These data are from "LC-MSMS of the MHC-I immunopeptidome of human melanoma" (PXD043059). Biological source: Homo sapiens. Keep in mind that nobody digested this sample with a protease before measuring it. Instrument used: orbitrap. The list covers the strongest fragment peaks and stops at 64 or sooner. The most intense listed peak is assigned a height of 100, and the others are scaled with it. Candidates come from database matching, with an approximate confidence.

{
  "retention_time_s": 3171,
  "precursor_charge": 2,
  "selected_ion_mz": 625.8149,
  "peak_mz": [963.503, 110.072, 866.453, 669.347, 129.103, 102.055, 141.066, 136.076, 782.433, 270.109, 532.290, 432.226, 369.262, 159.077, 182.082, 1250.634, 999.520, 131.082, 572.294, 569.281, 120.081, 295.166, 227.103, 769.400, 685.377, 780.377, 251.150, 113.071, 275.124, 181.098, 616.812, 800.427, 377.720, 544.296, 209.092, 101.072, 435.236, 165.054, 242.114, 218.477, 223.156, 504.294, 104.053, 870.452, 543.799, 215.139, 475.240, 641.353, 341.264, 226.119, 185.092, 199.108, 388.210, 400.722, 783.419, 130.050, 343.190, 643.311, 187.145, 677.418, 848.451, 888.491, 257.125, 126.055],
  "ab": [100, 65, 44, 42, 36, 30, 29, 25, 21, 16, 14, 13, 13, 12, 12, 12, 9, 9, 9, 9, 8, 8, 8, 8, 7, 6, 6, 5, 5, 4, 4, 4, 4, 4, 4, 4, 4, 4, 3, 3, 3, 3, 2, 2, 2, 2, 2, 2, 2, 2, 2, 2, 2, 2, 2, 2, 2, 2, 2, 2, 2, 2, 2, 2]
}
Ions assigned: y1 (182.082); y2 (295.166); y3 (432.226); y4 (569.281); y6 (769.400); y7 (866.453); y8 (963.503); b2 (159.077); b2-H2O (141.066); b3-H2O (270.109); a2 (131.082); prec-H2O^2 (616.812); int(PS) (185.092); int(EP-CO) (199.108); int(EP-H2O) (209.092); int(LH-CO) (223.156); int(EP) (227.103); int(LH) (251.150); int(HH) (275.124); int(LHH) (388.210); int(PSLH) (435.236); int(SLHH) (475.240); int(PPSLH) (532.290); int(PSLHH) (572.294); int(PPSLHH) (669.347); int(PSLHHL) (685.377); imm. E (102.055); imm. H (110.072); imm. Y (136.076)
Putative peptide: GTEPPSLHHLY
Conf.: 99%
Modified residues: none; Chemical formula: C57H83N15O17; Theoretical neutral mass: 1249.6091 Da; Mass error: +4.9 ppm; Cleavages seen: 8 of 10; Protein: Protein FAM234B (FAM234B, A2RU67); Protein positions: 513-523; Taxon: Homo sapiens; Observed mass: 1249.615 Da